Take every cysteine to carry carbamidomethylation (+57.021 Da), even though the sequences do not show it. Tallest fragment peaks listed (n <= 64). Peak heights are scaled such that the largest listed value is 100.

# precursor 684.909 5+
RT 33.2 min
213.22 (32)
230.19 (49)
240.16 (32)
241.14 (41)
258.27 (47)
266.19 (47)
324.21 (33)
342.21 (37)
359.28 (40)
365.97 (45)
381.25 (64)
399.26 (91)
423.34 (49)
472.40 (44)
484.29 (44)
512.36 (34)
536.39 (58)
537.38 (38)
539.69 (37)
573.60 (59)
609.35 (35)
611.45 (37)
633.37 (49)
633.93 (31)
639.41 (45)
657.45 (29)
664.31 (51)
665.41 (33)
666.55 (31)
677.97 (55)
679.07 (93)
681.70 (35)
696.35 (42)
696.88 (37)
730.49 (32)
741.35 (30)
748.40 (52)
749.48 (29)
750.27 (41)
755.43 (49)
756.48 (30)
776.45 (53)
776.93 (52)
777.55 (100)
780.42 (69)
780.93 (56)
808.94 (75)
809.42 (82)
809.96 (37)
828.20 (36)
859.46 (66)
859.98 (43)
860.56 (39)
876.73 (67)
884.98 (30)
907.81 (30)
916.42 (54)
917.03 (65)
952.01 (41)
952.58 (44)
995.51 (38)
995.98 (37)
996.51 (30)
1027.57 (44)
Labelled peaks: {"423.34": "y3+", "536.39": "y4+", "730.49": "y6+", "859.46": "y7+", "916.42": "y16++", "952.01": "y17++", "995.51": "y18++", "258.27": "b2+", "359.28": "b3+", "657.45": "b7+", "230.19": "a2+", "681.70": "p-H2O^5"}
Possible sequences:
* QETGIAGHPTYQ[Deamidated]FSANTGPAHYMTEGHLTM[Oxidation]R (confidence 25%)
* QETGIAGHPTYQFSAN[Deamidated]TGPAHYMTEGHLTM[Oxidation]R (confidence 20%)
* QETGIAGHPTYQFSAN[Deamidated]TGPAHYM[Oxidation]TEGHLTMR (confidence 15%)
* QETGIAGHPTYQFSANTGPAHYMTEGHLTM[Oxidation]R selected as M+1 (confidence 10%)
Precursor neutral mass: 3419.509 Da

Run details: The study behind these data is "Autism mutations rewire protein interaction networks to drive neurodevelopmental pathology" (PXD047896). The sample originates from Homo sapiens. The proteins were cleaved with trypsin. How were the ions fragmented? By HCD. Fragment masses are of low resolution, good to about 0.5 m/z.